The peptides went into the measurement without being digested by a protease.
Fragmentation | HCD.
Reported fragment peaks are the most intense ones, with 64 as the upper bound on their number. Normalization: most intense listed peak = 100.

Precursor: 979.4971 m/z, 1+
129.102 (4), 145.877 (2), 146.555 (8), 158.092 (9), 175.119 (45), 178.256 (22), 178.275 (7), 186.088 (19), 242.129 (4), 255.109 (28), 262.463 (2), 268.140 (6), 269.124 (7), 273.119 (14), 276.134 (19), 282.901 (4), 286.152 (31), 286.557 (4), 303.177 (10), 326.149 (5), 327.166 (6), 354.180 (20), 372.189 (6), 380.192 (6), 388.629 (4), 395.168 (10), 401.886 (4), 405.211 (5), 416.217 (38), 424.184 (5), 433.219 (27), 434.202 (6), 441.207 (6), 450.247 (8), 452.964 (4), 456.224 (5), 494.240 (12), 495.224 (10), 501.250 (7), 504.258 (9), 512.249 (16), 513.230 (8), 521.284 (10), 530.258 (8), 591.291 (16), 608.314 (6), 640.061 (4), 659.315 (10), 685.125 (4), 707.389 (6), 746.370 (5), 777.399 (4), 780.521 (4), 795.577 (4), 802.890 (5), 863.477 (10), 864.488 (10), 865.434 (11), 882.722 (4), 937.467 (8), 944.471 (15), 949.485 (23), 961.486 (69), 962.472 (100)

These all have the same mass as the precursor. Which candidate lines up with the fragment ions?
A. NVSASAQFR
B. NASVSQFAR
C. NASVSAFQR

NASVSAFQR, choice C.

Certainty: very strong
Peaks accounted for: 158.092 (a2) | 175.119 (y1) | 186.088 (b2) | 273.119 (b3) | 276.134 (int. FQ) | 303.177 (y2) | 354.180 (b4-H2O) | 372.189 (b4) | 405.211 (int. VSAF) | 434.202 (int. SAFQ) | 441.207 (b5-H2O) | 450.247 (y3) | 504.258 (y4-NH3) | 512.249 (b6-H2O) | 513.230 (b6-NH3) | 521.284 (y4) | 530.258 (b6) | 591.291 (y5-NH3) | 608.314 (y5) | 659.315 (b7-H2O) | 707.389 (y6) | 777.399 (y7-NH3) | 961.486 (parent-H2O) | 962.472 (parent-NH3)